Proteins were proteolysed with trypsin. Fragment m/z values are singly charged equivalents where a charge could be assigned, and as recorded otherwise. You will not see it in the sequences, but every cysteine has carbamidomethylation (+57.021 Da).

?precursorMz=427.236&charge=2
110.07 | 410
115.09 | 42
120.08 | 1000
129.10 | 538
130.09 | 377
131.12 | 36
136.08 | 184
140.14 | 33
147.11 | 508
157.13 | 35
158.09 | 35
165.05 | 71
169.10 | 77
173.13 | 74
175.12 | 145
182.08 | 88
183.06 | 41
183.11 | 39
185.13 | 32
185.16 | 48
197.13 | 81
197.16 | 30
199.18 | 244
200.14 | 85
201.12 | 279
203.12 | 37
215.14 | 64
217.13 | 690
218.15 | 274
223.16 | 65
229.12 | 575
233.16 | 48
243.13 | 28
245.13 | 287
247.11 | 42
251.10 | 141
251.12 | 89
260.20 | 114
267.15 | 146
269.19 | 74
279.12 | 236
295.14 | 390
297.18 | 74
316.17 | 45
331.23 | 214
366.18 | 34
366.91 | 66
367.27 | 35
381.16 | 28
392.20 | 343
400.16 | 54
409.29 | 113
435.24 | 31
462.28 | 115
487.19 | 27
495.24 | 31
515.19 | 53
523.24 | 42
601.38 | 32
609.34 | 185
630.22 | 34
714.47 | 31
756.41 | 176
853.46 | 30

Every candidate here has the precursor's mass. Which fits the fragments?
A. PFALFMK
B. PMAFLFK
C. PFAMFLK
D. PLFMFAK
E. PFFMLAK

Answer: E
How many b and y ions match? 5 for A, 2 for B, 6 for C, 3 for D and 9 for E.

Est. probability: 0.99
Ion assignments: 147.11 y1 +K | 218.15 y2 +A | 331.23 y3 +L | 462.28 y4 +M | 609.34 y5 +F | 756.41 y6 +F | 245.13 b2 +PF | 392.20 b3 +F | 523.24 b4 +M | 129.10 y1-H2O | 130.09 y1-NH3 | 200.14 y2-H2O | 201.12 y2-NH3 | 217.13 a2 | 495.24 a4 | 853.46 parent | 157.13 LA-CO internal | 185.13 LA internal | 251.12 FM-CO internal | 267.15 FF-CO internal | 279.12 FM internal | 295.14 FF internal | 316.17 MLA internal | 120.08 imm(F)